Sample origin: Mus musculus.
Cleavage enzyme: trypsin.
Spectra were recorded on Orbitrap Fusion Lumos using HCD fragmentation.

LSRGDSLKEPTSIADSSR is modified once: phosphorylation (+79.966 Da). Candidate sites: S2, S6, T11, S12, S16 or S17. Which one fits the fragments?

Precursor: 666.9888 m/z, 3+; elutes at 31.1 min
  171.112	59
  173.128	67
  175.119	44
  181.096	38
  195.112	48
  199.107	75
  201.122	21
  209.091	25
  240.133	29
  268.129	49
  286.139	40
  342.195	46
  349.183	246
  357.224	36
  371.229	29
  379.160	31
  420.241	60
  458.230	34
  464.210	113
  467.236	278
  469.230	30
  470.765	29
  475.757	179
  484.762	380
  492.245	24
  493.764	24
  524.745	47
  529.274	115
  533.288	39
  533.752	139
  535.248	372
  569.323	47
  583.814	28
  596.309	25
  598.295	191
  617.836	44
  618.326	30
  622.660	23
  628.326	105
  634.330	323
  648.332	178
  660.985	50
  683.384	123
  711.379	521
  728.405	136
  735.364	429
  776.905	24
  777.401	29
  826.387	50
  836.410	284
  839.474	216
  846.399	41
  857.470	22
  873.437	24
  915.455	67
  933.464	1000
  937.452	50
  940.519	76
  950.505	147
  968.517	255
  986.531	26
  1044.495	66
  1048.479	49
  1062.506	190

site: S6 | peptide: LSRGDS(+79.97)LKEPTSIADSSR. b2 at 201.122, b3 at 357.224 and b5 at 529.274 can be matched with the modification on S6, but not with it on S2. y9²⁺ at 467.236, y8 at 836.410 and y9 at 933.464 will fit S6 but will not fit T11. S6 fits y7 at 735.364, y8 at 836.410 and y9 at 933.464; the alternative, S12, fails to.

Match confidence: 99%
Matched peaks: 171.112 -> int PT-CO, 173.128 -> a2, 175.119 -> y1, 181.096 -> int PT-H2O, 199.107 -> int PT, 201.122 -> b2, 268.129 -> y5²⁺, 286.139 -> int PTS, 349.183 -> y3, 357.224 -> b3, 371.229 -> int LKE, 420.241 -> b8-H3PO4²⁺, 458.230 -> y9-H2O²⁺, 464.210 -> y4, 467.236 -> y9²⁺, 469.230 -> b8²⁺, 484.762 -> b9-H3PO4²⁺, 524.745 -> b9-H2O²⁺, 529.274 -> b5, 533.288 -> b10-H3PO4²⁺, 533.752 -> b9²⁺, 535.248 -> y5, 583.814 -> b11-H3PO4²⁺, 598.295 -> b6-H3PO4, 634.330 -> parent-H3PO4³⁺, 648.332 -> y6, 660.985 -> parent-H2O³⁺, 711.379 -> b7-H3PO4, 735.364 -> y7, 776.905 -> b15-H3PO4²⁺, 777.401 -> b15-H3PO4²⁺ 13C, 836.410 -> y8, 839.474 -> b8-H3PO4, 915.455 -> y9-H2O, 933.464 -> y9, 937.452 -> b8, 968.517 -> b9-H3PO4, 1044.495 -> y10-H2O, 1048.479 -> b9-H2O, 1062.506 -> y10